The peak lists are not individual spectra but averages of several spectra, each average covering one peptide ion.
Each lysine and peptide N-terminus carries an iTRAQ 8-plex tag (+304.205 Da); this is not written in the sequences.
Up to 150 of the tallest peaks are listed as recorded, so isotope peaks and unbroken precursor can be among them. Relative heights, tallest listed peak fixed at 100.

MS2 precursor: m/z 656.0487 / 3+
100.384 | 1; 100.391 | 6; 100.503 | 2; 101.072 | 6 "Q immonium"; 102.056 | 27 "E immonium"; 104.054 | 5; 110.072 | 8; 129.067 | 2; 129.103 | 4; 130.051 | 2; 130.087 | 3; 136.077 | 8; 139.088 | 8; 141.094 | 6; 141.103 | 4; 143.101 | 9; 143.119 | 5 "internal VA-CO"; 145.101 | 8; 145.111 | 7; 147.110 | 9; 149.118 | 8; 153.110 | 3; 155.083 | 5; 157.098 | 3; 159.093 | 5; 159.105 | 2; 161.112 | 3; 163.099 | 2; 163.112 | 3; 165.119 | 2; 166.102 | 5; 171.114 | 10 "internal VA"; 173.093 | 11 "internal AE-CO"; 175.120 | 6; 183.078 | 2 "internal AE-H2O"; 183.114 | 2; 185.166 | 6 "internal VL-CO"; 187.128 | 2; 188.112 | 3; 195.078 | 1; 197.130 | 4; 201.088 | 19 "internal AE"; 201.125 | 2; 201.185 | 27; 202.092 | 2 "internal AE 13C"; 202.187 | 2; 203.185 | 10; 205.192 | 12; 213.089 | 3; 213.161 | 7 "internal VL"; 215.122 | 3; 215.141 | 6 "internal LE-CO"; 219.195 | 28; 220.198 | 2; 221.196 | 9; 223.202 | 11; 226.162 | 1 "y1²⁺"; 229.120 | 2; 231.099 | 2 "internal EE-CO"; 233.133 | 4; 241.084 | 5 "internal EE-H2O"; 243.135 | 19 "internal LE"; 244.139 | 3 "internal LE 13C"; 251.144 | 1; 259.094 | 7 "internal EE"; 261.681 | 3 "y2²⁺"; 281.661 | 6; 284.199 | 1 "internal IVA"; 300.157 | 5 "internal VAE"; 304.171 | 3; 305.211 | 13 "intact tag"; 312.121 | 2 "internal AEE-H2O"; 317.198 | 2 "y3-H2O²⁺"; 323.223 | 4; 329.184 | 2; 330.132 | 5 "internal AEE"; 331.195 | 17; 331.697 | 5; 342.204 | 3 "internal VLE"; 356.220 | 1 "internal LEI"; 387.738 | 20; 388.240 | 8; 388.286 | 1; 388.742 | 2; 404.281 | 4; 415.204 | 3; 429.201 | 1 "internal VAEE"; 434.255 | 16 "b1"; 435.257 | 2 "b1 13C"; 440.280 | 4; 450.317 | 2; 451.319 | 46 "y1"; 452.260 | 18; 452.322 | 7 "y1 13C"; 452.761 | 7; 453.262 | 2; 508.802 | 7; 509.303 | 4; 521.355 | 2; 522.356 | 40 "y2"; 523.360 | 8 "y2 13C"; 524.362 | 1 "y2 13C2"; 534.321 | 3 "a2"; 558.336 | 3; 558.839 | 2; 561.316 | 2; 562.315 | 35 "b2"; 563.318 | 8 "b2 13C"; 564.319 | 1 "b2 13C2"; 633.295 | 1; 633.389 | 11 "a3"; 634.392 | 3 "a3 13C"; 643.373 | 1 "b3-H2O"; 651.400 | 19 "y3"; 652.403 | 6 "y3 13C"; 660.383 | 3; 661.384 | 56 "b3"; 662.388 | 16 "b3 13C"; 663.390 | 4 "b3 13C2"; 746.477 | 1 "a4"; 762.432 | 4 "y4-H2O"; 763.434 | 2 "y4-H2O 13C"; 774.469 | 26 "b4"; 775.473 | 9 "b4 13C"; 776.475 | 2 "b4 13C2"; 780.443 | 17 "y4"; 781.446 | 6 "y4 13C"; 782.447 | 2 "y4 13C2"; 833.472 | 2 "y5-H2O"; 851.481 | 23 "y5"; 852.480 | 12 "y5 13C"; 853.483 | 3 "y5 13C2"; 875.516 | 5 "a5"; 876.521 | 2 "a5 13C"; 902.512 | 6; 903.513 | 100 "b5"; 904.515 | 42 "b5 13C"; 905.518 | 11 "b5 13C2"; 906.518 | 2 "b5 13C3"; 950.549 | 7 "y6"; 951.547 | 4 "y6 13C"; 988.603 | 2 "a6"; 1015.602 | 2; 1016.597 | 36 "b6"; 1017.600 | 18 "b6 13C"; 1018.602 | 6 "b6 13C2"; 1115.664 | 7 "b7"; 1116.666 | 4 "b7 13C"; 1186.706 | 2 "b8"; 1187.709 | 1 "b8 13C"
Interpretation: EQVLEIVAEEAK [secure]
Modifications: only the fixed ones | Chemical formula: C73[13C]14H148N20[15N]2O28 | Calculated monoisotopic mass: 1965.1244 Da | Bonds covered: 11 of 11 | Protein's organism: Escherichia coli | Residues the ladder does not order: none

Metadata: Source organism: Escherichia coli. Tandem mass spectra were obtained by HCD.